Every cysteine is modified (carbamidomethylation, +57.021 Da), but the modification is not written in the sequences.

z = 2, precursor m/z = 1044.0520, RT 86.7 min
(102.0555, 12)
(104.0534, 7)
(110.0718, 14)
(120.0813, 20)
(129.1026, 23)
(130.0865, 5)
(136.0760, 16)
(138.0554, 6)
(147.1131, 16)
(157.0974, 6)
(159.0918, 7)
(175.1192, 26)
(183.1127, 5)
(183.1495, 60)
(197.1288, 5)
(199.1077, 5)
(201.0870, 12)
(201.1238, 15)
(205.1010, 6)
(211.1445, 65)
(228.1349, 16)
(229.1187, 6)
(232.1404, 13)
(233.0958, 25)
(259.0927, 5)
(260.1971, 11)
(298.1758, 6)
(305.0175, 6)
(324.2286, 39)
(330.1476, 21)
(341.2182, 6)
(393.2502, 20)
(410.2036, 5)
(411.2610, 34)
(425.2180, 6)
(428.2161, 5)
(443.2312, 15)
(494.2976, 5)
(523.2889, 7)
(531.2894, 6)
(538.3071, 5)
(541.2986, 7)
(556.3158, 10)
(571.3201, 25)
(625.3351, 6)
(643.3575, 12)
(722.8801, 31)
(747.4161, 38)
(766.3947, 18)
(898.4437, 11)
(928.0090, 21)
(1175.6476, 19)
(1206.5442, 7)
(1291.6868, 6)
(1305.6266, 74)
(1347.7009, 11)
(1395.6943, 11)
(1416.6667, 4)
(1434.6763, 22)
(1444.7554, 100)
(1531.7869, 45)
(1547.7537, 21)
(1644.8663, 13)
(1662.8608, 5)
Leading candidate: TMPILSPGN(+0.98)TQTLTELELK (confident)
Formula: C91H155N21O32S
Theoretical neutral mass: 2086.0868 Da
Protein match: Nuclear pore complex protein Nup85 (NUP85, Q9BW27)
Residues: 239-257
Fragment ions:
mz,ion
102.0555,imm(E)
104.0534,imm(M)
129.1026,y1-18
130.0865,y1-17
147.1131,y1
205.1010,a2
233.0958,b2
260.1971,y2
298.1758,int LSP
324.2286,int PIL
330.1476,b3
411.2610,int PILS
425.2180,b4-18
443.2312,b4
538.3071,b5-18
556.3158,b5
625.3351,b6-18
722.8801,y13(2+)
766.3947,y14(2+)
928.0090,y17(2+)
1175.6476,y10
1347.7009,y12
1444.7554,y13
1531.7869,y14
1644.8663,y15

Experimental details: Species of origin: Homo sapiens. Sample details: material: kidney tissue; method: LC-MS/MS, Q Exactive HF. Proteolysis: trypsin. Note that fragmentation was by HCD.